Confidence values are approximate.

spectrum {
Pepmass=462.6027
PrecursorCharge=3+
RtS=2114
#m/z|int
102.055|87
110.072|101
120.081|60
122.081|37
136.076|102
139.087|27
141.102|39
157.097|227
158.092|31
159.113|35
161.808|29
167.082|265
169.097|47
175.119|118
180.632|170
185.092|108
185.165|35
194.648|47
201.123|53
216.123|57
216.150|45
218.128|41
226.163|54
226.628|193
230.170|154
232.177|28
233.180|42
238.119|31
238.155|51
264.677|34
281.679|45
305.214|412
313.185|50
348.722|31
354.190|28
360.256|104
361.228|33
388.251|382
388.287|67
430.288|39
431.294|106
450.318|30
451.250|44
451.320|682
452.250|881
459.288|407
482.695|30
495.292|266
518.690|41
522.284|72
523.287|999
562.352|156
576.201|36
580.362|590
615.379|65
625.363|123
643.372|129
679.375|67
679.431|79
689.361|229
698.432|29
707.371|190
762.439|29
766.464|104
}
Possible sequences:
1. [+304.2071]-M[+15.9949]APSVEK[+304.2071] (almost certain, 99%)
Modified residues: a TMTpro tag on the N-terminus, oxidation on M1 and a TMTpro tag on K7 | Calculated monoisotopic mass: 1384.7881 Da | Source protein: Cytoplasmic dynein 1 heavy chain 1 (DYNC1H1, Q14204) | Residues: 178-184 | Protein's organism: Homo sapiens | Stretches of unproven order: none
Identified fragments: 523.287 b2, 452.250 b1, 451.320 y1, 580.362 y2, 305.214 tag ion, 459.288 b2-CH4SO, 495.292 a2, 167.082 internal-PS-H2O, 689.361 b4-H2O, 157.097 internal-PS-CO, 707.371 b4, 562.352 y2-H2O, 643.372 b4-CH4SO, 185.092 internal-PS, 766.464 y4, 102.055 imm(E), 679.431 y3, 679.375 a4, 226.163 y1²⁺, 169.097 internal-AP, 281.679 y2-H2O²⁺, 141.102 internal-AP-CO

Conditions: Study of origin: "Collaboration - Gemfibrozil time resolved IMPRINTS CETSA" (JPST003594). Sample species: Homo sapiens. Sample details: strain: PC3; fraction: 12. The digest was prepared with trypsin. Which instrument and fragmentation? Q Exactive and HCD.